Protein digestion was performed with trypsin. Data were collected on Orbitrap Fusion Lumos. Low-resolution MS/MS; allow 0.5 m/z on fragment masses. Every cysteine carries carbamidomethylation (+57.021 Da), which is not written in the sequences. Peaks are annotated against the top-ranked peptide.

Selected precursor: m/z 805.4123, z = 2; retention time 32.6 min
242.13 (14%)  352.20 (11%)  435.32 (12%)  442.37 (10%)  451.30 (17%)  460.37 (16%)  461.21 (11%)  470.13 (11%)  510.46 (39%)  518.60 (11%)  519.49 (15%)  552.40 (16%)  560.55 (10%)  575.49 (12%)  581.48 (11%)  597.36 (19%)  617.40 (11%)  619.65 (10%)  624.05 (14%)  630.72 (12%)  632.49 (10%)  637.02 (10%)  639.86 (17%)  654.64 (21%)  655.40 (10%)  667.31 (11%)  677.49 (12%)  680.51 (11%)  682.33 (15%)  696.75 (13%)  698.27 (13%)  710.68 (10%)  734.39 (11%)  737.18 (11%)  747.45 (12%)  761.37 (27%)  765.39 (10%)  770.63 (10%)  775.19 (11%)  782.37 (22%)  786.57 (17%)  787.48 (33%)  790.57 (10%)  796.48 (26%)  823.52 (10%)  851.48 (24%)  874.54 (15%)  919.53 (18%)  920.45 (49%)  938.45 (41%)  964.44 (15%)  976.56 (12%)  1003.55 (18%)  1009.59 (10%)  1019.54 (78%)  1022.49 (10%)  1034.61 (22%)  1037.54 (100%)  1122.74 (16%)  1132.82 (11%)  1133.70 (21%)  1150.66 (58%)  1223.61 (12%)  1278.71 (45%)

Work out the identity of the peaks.
1037.54  b10
1019.54  b10-18
1150.66  b11
920.45  b9-18
1278.71  b12
938.45  b9
796.48  parent-18^2
851.48  b8
1133.70  b11-17
451.30  b4
552.40  b5
460.37  y4
519.49  b10^2
352.20  b3
680.51  b6
1009.59  a10

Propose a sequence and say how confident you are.
DVHVTQNGSVIQLAE (confidence 0.99)